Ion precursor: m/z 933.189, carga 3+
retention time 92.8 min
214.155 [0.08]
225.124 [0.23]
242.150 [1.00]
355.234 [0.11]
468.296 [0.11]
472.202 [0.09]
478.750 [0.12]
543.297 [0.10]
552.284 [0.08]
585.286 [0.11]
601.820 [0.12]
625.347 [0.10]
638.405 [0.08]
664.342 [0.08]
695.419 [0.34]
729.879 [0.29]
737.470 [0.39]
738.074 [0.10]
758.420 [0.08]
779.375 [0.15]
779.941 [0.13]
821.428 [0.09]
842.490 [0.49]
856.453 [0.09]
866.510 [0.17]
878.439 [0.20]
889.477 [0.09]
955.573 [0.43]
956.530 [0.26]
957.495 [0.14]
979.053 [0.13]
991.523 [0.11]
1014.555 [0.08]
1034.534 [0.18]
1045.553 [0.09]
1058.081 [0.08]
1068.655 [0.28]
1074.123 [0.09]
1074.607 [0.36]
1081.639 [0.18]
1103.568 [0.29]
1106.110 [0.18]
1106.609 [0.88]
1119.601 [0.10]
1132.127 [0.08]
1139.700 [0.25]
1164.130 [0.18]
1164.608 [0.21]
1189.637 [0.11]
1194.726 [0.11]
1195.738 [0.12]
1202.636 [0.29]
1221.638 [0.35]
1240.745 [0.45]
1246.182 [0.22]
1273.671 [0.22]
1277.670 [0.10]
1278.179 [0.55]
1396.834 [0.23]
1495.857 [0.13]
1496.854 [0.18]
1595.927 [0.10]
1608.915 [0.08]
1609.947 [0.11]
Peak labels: 468.296 (y4); 638.405 (y6); 695.419 (y7); 842.490 (y8); 955.573 (y9); 1068.655 (y10); 1139.700 (y11); 1240.745 (y12); 1396.834 (y14); 1595.927 (y16); 478.750 (b9++); 1103.568 (b10); 552.284 (b10++); 1202.636 (b11); 601.820 (b11++); 1273.671 (b12); 729.879 (b14++); 543.297 (b5-NH3); 821.428 (b16-NH3++); 856.453 (b17-H2O++)
Sequence: KFIGNPNNAFVAQGVTALLFGGLHLAK, secure, 99%
Formula: C131H205N35O33
Matched intensity: 34%
Source protein: Uncharacterized protein (Esi_0010_0114, D8LC15)
Residues: 143-169
Protein's organism: Ectocarpus siliculosus

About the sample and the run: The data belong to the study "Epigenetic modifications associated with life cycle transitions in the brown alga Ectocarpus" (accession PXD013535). Sample from Ectocarpus siliculosus. The sample: strain: Ec32; material: histones from isolated nuclei; extract: acid-extracted histones, SDS-PAGE gel band, protease digest. The enzyme used for digestion was trypsin. Note that the data were acquired on Q Exactive HF-X with HCD fragmentation.